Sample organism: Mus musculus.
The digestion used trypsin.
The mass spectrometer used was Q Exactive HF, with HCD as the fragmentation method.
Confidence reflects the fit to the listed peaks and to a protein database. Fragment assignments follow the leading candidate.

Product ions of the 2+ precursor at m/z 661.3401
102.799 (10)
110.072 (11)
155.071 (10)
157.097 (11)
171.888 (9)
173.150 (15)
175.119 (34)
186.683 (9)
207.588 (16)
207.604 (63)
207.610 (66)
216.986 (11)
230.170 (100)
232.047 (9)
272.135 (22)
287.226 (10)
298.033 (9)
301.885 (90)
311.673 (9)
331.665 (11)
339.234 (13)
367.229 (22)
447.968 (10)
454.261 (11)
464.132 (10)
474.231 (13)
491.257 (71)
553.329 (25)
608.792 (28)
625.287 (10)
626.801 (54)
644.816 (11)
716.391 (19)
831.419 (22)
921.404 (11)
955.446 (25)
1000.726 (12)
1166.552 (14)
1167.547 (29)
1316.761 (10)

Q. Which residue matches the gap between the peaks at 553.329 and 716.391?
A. Gap 163.062: tyrosine (Y), residue mass 163.063.

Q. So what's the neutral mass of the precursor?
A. 1320.666 Da. Working: subtract the proton mass 1.00728 from the m/z, then multiply by 2.

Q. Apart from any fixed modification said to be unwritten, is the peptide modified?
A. Yes. Modification list: a TMT 6/10/11-plex tag on the N-terminus.

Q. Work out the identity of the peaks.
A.
y1: 175.12
y4: 491.26
y8: 955.45
b1: 367.23
b2: 454.26
b3: 553.33
b4: 716.39
b5: 831.42
y2-NH3: 272.14
y4-NH3: 474.23
a1: 339.23
Imm-H: 110.07
tag ion: 230.17

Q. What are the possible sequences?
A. [TMT6plex]-HSVYDTTNR
P(correct): 99%